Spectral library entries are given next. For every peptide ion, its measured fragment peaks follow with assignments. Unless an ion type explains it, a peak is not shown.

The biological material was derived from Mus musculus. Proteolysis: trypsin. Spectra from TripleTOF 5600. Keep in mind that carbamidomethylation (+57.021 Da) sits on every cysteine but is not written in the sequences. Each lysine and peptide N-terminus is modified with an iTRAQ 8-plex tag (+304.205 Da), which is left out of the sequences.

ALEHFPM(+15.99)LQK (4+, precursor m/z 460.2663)
110.071; 100 <immonium H> / 451.315; 97 <y(1)> / 755.435; 90 <b(4)> / 376.245; 78 <b(1)> / 618.383; 55 <b(3)> / 489.337; 40 <b(2)>
305.211; 34 <tag ion> / 451.754; 22 <b(5)²⁺> / 562.353; 19 <y(2)-NH3> / 1146.590; 18 <b(7)> / 590.376; 13 <a(3)> / 500.277; 11 <b(6)²⁺>
348.248; 10 <a(1)>
Assignment confidence: 0.99